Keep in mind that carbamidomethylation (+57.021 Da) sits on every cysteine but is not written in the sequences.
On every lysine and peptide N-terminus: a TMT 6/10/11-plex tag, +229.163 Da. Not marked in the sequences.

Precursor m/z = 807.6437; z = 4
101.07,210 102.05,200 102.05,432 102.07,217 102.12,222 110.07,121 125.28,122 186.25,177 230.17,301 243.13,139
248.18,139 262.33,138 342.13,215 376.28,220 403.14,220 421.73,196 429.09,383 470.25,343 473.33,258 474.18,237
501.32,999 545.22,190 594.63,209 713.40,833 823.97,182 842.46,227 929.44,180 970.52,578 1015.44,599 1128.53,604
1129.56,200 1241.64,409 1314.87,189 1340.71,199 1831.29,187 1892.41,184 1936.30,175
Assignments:
- 101.07: immonium Q
- 102.05: immonium E
- 110.07: immonium H
- 230.17: cleaved tag
- 243.13: internal LE
- 342.13: internal PDE
- 403.14: internal NCQ
- 470.25: y4
- 473.33: a3
- 474.18: internal ANCQ
- 501.32: b3
- 713.40: b5
- 842.46: b6
- 970.52: b7
- 1015.44: y9
- 1128.53: y10
- 1340.71: y12
Possible identities: {"LGTPDEQLEMANCQAVILSVEDDTGHR": "90%"}
PTMs: only the fixed ones
Calculated monoisotopic mass: 3226.5437 Da
Share of listed intensity explained: 61%
Observed mass: 3226.546 Da

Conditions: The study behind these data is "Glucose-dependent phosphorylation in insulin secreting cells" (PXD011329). organism=Rattus norvegicus. RIPA lysis, TCEP reduction, iodoacetamide alkylation, methanol/chloroform precipitation, trypsin/LysC digestion, TMT10plex labelling and pooling, TiO2 phosphopeptide enrichment; nano RP-LC MS/MS on an LTQ Orbitrap Elite with C18 PepMap columns. Recorded for this sample: strain: INS-1E; material: cell lysate; medium: Krebs-Ringer bicarbonate HEPES buffer; multiplexed conditions: high glucose 16.7 mM and low glucose 2.5 mM at 5, 30 and 60 min. The proteins had been digested by trypsin. The instrument was LTQ Orbitrap Elite.